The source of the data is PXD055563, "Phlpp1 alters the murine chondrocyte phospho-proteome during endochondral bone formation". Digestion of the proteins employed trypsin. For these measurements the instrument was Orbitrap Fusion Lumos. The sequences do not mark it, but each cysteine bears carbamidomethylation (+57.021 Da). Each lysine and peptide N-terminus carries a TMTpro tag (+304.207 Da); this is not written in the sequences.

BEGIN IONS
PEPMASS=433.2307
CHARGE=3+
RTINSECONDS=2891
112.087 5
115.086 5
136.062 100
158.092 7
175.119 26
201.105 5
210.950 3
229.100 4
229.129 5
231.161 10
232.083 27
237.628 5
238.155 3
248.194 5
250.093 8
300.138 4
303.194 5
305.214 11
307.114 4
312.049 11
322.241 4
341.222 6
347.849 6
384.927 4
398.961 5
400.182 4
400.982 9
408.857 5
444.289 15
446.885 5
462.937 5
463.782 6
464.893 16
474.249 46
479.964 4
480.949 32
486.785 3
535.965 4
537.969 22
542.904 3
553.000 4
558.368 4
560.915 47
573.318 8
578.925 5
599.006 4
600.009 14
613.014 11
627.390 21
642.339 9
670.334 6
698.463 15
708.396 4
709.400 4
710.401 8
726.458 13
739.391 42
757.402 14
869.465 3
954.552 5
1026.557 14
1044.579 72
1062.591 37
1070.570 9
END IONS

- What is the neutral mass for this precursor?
  1296.670 Da, from (m/z − 1.00728) × 3.

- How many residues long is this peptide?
  Peptide length = 8 residues.

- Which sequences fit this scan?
  RPS[+79.9663]VPMAR
Estimated probability: 0.99

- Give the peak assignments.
  y1 175.119, y4 474.249, y4(2+) 237.628, y5 573.318, b1(2+) 231.161, b2 558.368, y1-NH3 158.092, y2-NH3 229.129, y6-H3PO4 642.339, y7-H3PO4 739.391, b3-H3PO4 627.390, b4-H3PO4 726.458, b6-H3PO4 954.552, internal PMA 300.138, imm R-NH3 112.087, whole tag 305.214

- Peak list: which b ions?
  b1 and b2.

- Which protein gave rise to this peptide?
  Tubulin polyglutamylase complex subunit 1 (Tpgs1, Q99MS8), residues 277 to 284.

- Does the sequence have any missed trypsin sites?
  None.